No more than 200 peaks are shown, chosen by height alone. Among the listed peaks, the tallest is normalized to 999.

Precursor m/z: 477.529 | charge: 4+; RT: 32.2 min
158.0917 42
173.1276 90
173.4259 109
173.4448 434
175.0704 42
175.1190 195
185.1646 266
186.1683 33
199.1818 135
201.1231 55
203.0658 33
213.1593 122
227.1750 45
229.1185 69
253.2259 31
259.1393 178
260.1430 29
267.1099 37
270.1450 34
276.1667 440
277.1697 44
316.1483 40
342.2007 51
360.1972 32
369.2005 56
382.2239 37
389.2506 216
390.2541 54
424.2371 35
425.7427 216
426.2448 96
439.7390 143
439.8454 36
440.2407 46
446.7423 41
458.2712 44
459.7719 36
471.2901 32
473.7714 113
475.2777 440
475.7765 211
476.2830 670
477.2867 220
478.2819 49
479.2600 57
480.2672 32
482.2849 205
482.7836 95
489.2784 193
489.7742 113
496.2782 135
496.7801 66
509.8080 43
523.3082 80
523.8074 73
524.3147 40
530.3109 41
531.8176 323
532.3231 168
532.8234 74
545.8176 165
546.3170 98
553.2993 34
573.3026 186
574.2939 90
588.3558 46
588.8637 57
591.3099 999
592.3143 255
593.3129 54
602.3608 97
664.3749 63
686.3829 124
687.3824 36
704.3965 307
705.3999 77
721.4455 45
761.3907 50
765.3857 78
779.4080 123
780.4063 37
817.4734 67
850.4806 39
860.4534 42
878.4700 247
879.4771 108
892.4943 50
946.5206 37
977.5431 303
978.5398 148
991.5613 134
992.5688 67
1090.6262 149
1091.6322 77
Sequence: LVEHGKDVVILLDSITR
Confidence: confident
Modifications: none | Calculated monoisotopic mass: 1906.0888 Da | Protein: Transcription termination factor Rho (rho, Q180Y6) | Location: 363-379 | Species: Clostridioides difficile | Neutral mass: 1906.087 Da
Peak identities: y1 175.1190 | y2 276.1667 | y3 389.2506 | y5 591.3099 | y6 704.3965 | y7 817.4734 | b2 213.1593 | b3 342.2007 | b4 479.2600 | b6 664.3749 | b7 779.4080 | b8 878.4700 | b8(2+) 439.7390 | b9 977.5431 | b9(2+) 489.2784 | b10 1090.6262 | b10(2+) 545.8176 | b11(2+) 602.3608 | y1-17 158.0917 | y2-17 259.1393 | y4-18 458.2712 | y5-18 573.3026 | y5-17 574.2939 | y6-18 686.3829 | b7-18 761.3907 | b8-18 860.4534 | a2 185.1646 | a8 850.4806 | internal-SI-28 173.1276 | internal-DS-28 175.0704 | internal-IL-28 199.1818 | internal-SI 201.1231 | internal-DS 203.0658 | internal-IL 227.1750 | internal-VE 229.1185 | internal-EH 267.1099 | internal-LDS 316.1483 | a2 13C 186.1683 | y2-17 13C 260.1430 | y2 13C 277.1697 | y3 13C 390.2541 | b8(2+) 13C 440.2407 | b4 13C 480.2672 | b10(2+) 13C 546.3170 | y5 13C 592.3143 | y5 13C2 593.3129 | y6-18 13C 687.3824 | y6 13C 705.3999 | b7 13C 780.4063 | b8 13C 879.4771 | b9 13C 978.5398 | b10 13C 1091.6322

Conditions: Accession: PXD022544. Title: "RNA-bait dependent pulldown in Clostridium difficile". The origin of the sample is Clostridioides difficile 630. Sample conditions: strain: 630; material: cell lysate; extract: RNA-bait pull-down eluate (streptavidin beads). Cleavage enzyme: trypsin. Peptides were fragmented with HCD and the spectra were recorded on Orbitrap Fusion.